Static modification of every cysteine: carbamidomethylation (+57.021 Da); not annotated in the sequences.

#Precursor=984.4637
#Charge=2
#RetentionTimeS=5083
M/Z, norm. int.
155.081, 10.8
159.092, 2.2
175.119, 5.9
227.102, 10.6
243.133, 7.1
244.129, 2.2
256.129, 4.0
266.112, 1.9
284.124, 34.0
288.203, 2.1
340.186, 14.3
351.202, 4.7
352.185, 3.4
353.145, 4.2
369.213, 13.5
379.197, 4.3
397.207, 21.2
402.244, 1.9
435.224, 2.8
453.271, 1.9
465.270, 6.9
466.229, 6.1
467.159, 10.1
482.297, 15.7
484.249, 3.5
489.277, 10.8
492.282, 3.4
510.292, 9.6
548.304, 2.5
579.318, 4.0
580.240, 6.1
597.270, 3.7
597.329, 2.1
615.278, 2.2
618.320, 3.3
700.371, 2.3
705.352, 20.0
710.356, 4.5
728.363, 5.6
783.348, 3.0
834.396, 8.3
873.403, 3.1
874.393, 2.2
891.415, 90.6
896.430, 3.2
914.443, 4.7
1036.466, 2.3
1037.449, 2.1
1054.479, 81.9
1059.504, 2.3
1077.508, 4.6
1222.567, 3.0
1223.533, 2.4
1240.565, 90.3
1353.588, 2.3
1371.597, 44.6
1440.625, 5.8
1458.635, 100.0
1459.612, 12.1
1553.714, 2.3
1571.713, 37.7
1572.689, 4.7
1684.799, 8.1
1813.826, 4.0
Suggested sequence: GPELLSMW[+15.9949]FGESESNIR (99%)
Modified residues: oxidation on W8 | Theoretical neutral mass: 1966.9095 Da | Precursor mass error: +1.7 ppm | Intensity explained: 78% | Order taken from the database: G1-P2, W8-F9
Identified fragments:
155.081: b2
159.092: imm. W
175.119: y1
227.102: int(PE)
243.133: int(EL)
256.129: a3
266.112: b3-H2O
284.124: b3
288.203: y2
340.186: int(PEL)
369.213: a4
379.197: b4-H2O
397.207: b4
402.244: y3
453.271: int(PELL)
482.297: a5
489.277: y4
492.282: b5-H2O
510.292: b5
579.318: b6-H2O
597.329: b6
618.320: y5
700.371: a7
705.352: y6
710.356: b7-H2O
728.363: b7
834.396: y7
873.403: y8-H2O
874.393: y8-NH3
891.415: y8
1059.504: b9-H2O
1077.508: b9
1223.533: y10-NH3
1240.565: y10
1353.588: y11-H2O
1371.597: y11
1440.625: y12-H2O
1458.635: y12
1553.714: y13-H2O
1571.713: y13
1684.799: y14
1813.826: y15

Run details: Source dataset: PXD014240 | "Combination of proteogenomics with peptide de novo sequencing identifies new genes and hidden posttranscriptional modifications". Biological source: Sordaria macrospora. Sample conditions: strain: R19027 (wild type); genotype: wild type; genome: PRJNA391581; material: mycelium; time: 7 days; medium: BMM liquid medium; method: trypsin digestion, pH 8. The peptides come from proteins digested with trypsin.